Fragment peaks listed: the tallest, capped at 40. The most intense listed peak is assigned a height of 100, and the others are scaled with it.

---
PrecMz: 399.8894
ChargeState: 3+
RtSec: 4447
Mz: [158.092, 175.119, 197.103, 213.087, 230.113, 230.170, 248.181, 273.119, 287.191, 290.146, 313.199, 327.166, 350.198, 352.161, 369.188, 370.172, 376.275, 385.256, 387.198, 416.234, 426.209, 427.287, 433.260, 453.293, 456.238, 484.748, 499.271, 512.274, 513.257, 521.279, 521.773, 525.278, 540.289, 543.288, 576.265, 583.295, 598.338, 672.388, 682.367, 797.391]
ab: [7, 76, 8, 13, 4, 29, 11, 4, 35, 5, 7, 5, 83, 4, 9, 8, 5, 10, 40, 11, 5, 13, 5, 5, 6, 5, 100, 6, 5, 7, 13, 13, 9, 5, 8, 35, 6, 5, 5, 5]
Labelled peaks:
- 175.12: y1 +R
- 290.15: y2 +D
- 387.20: y3 +P
- 350.20: y6++ +VGR
- 456.24: y8++ +PD
- 287.19: b1 +(+229.16)-G
- 499.27: b3 +PD
- 598.34: b4 +V
- 512.27: b8++
- 158.09: y1-NH3
- 273.12: y2-NH3
- 369.19: y3-H2O
- 370.17: y3-NH3
- 583.30: y5-NH3
- 682.37: y6-NH3
- 797.39: y7-NH3
- 213.09: PD internal
- 313.20: VGR internal
- 426.21: GRPD internal
- 525.28: PDVGR internal
- 230.17: whole tag
Sequence: (+229.16)-GPDVGRPDR - very high, 99%
Modified residues: a TMT 6/10/11-plex tag on the N-terminus
Share of listed intensity explained: 78%
Bond coverage: 6 of 8

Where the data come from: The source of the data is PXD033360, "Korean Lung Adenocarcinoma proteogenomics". The specimen is from Homo sapiens. Sample conditions: material: lung tissue; clinical group: never-smoker lung adenocarcinoma without EGFR or ALK alteration; extract: tryptic peptides, high-pH reversed-phase fraction, global proteome; fraction: 20. Proteins were subjected to digestion with trypsin. Fragmentation: HCD; instrument: Q Exactive.